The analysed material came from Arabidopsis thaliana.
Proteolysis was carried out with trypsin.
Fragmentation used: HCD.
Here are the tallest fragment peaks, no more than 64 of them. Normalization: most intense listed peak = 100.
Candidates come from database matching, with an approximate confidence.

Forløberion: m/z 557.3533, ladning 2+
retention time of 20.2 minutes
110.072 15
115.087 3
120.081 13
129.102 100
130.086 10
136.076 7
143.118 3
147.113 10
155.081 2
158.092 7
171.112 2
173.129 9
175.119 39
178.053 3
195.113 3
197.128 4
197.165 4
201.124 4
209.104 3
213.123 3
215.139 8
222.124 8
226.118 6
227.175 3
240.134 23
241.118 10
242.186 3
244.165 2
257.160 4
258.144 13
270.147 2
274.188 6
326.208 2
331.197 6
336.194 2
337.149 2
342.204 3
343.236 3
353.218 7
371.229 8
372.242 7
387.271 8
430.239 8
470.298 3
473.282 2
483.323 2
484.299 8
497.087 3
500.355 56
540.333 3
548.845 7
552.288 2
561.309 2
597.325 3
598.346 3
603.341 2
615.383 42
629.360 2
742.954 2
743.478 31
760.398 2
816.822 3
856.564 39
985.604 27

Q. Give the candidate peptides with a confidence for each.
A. KEIKDILVR
Chance of being right: 0.99

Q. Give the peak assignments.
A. y4 at 500.355 | y5 at 615.383 | y7 at 856.564 | y1 at 175.119 | y6 at 743.478 | y8 at 985.604 | b2-H2O at 240.134 | b2 at 258.144 | b2-NH3 at 241.118 | y8-H2O++ at 484.299 | b3 at 371.229 | y3 at 387.271 | b3-H2O at 353.218 | y6++ at 372.242 | precursor-NH3++ at 548.845 | y1-NH3 at 158.092 | y2 at 274.188 | y2-NH3 at 257.160 | int. DIL at 342.204 | b5-NH3 at 597.325 | a3 at 343.236 | int. IL at 227.175 | int. IK at 242.186 | b8++ at 470.298

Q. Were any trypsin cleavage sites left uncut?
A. Yes, 2: after K1 and K4.

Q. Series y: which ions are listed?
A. y1, y2, y3, y4, y5, y6, y7 and y8.

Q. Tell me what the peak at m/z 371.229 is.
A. m/z 371.229 is b3: the first 3 residues (KEI), charge 1+.

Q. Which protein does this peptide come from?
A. Small ribosomal subunit protein uS9z (RPS16A, Q9SK22), residues 106 to 114 (other genes whose proteins hold it: 3).